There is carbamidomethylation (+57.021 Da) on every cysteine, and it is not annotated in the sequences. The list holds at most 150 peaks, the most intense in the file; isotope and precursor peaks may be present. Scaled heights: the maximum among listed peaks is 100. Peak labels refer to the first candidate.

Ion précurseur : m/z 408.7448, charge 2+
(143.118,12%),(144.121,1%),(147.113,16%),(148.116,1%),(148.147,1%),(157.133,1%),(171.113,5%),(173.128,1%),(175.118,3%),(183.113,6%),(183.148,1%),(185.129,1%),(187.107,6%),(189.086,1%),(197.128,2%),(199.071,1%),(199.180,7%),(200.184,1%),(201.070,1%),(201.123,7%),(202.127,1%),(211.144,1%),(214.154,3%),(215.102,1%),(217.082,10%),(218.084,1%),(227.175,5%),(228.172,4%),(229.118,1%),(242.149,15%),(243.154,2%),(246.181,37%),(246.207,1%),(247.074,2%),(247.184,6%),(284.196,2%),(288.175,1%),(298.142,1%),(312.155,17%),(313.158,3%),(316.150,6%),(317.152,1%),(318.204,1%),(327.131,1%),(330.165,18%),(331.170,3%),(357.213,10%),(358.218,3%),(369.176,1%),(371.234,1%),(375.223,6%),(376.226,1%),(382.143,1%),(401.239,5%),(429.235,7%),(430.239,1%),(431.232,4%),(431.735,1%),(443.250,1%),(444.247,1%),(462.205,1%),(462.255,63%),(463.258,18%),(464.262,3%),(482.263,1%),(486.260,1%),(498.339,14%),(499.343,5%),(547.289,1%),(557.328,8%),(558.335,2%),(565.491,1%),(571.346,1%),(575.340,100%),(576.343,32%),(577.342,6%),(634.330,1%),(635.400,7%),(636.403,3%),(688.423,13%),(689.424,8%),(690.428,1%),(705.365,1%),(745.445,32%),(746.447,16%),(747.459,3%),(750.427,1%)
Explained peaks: 147.113 [y1], 246.181 [y2], 375.223 [y3], 462.255 [y4], 575.340 [y5], 288.175 [y5++], 688.423 [y6], 745.445 [y7], 242.149 [b3], 228.172 [y2-H2O], 357.213 [y3-H2O], 444.247 [y4-H2O], 557.328 [y5-H2O], 214.154 [a3], 143.118 [internal GI-CO], 171.113 [internal GI], 173.128 [internal LS-CO], 183.113 [internal LS-H2O], 189.086 [internal SE-CO], 199.071 [internal SE-H2O], 199.180 [internal IL-CO], 201.123 [internal LS], 217.082 [internal SE], 227.175 [internal IL], 229.118 [internal EV], 284.196 [internal GIL], 312.155 [internal LSE-H2O], 316.150 [internal SEV], 330.165 [internal LSE], 429.235 [internal LSEV], 443.250 [internal ILSE], 144.121 [internal GI-CO isotope], 148.116 [y1 isotope], 200.184 [internal IL-CO isotope], 202.127 [internal LS isotope], 218.084 [internal SE isotope], 243.154 [b3 isotope], 247.184 [y2 isotope], 313.158 [internal LSE-H2O isotope], 317.152 [internal SEV isotope], 331.170 [internal LSE isotope], 358.218 [y3-H2O isotope], 376.226 [y3 isotope], 430.239 [internal LSEV isotope], 463.258 [y4 isotope], 464.262 [y4 2nd isotope], 558.335 [y5-H2O isotope], 576.343 [y5 isotope], 577.342 [y5 2nd isotope], 689.424 [y6 isotope], 690.428 [y6 2nd isotope], 746.447 [y7 isotope]
Proposed peptide: AGILSEVK
Estimated probability: 99%
Mods: none | Precursor error: -0.3 ppm | Matched intensity: 87% | Bond coverage: 7 of 7 | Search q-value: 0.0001 | Protein: Small ribosomal subunit protein bS21 (rpsU, Q6MR60) | Observed mass: 815.475 Da | Stretches of unproven order: none

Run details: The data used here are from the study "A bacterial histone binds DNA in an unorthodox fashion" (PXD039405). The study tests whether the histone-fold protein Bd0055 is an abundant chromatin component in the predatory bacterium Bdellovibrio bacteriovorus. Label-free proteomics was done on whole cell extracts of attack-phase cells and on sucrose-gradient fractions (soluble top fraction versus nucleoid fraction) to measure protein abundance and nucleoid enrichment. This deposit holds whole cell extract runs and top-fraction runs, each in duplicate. Recorded for this sample: organism: Bdellovibrio bacteriovorus; material: cells; extract: whole cell extract; method: Q Exactive, HCD, 120 min gradient. Proteins were proteolysed with trypsin. Fragmentation was carried out by HCD.